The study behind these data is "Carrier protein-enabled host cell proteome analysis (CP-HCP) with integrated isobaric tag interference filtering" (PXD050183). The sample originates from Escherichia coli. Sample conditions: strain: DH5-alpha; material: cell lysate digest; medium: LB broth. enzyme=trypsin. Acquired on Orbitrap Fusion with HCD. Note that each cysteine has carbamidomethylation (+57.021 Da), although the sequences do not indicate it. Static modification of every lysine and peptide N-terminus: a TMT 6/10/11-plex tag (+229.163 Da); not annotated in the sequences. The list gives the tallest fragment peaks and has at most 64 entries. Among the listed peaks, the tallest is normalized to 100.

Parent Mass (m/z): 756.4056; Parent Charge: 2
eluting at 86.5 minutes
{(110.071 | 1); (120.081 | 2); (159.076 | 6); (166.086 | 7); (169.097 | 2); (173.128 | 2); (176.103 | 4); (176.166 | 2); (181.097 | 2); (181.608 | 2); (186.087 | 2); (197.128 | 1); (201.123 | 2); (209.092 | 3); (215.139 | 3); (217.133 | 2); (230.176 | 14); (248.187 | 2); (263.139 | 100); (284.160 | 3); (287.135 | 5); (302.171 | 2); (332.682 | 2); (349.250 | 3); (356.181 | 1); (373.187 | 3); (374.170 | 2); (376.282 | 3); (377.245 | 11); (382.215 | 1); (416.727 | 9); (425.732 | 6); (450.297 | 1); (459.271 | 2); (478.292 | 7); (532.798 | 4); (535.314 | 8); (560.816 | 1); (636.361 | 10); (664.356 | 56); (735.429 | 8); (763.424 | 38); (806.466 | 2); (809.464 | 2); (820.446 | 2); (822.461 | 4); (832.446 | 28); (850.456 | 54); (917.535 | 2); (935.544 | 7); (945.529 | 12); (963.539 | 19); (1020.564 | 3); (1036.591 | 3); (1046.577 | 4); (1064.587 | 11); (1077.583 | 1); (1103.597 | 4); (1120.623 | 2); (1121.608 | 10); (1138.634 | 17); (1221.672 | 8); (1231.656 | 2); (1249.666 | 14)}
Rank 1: FTGEVSLTGQPF
Estimated probability: 99%
Next best: -
Theoretical neutral mass: 1510.7870 Da
Error: +6.3 ppm
Explained intensity: 83%
Organism: Escherichia coli
Cleavage: one end was not made by the enzyme
Order not fixed by the main ion series: none
Marked peaks:
166.086,y(1) +F
263.139,y(2) +P
377.245,b(1) +F
478.292,b(2) +T
535.314,b(3) +G
664.356,b(4) +E
763.424,b(5) +V
850.456,b(6) +S
963.539,b(7) +L
1064.587,b(8) +T
1121.608,b(9) +G
1249.666,b(10) +Q
373.187,y(3)-H2O
374.170,y(3)-NH3
832.446,b(6)-H2O
945.529,b(7)-H2O
1046.577,b(8)-H2O
1103.597,b(9)-H2O
1231.656,b(10)-H2O
349.250,a(1)
450.297,a(2)
636.361,a(4)
735.429,a(5)
822.461,a(6)
935.544,a(7)
1036.591,a(8)
1221.672,a(10)
159.076,internal TG
173.128,internal SL-CO
186.087,internal GQ
197.128,internal LT-H2O
201.123,internal SL
215.139,internal LT
284.160,internal SLT-H2O
287.135,internal TGQ
302.171,internal SLT
120.081,imm F